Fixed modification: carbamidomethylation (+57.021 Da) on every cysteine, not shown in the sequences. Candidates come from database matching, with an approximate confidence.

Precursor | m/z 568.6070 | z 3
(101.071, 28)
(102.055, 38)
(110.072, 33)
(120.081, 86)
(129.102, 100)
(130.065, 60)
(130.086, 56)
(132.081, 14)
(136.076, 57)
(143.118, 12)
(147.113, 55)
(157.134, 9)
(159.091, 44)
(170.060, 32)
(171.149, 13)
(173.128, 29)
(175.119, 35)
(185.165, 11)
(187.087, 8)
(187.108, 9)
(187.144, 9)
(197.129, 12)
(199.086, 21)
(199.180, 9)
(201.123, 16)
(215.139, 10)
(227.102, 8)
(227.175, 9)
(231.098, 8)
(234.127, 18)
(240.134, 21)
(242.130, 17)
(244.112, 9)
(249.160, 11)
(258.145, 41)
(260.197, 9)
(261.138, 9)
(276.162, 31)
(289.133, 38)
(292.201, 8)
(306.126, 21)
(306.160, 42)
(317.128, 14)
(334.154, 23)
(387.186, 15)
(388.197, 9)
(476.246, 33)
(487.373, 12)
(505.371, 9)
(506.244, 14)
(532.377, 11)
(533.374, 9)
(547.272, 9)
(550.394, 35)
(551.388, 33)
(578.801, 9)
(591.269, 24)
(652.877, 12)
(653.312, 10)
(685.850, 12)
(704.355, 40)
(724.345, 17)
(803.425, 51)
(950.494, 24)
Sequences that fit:
* M[Oxidation]WVDRYLAFTEEK (very high)
PTMs: oxidation on M1
Formula: C78H114N18O23S
Monoisotopic mass: 1702.8025 Da
Backbone bonds with an ion: 6 of 12
Protein: AT-rich interactive domain-containing protein 1A (ARID1A, O14497)
Location: 1022-1034
Residues the ladder does not order: M1-W2, V3-D4, R5-L7, T10-E12
Fragment matches: 102.06 (imm E); 120.08 (imm F); 129.10 (y1-H2O); 130.09 (y1-NH3); 136.08 (imm Y); 147.11 (y1); 159.09 (imm W); 258.15 (y2-H2O); 306.13 (a2); 387.19 (y3-H2O); 506.24 (y4); 547.27 (precursor-CH4SO^3+); 578.80 (y9^2+); 591.27 (b9-NH3^2+); 653.31 (y5); 685.85 (y11^2+); 724.35 (y6)

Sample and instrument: Biological source: Homo sapiens. Sample conditions: material: peripheral blood mononuclear cells; treatment: untreated control; extract: nuclear proteins; method: Q Exactive LC-MS/MS. The sample was digested using trypsin. The fragments were produced by HCD.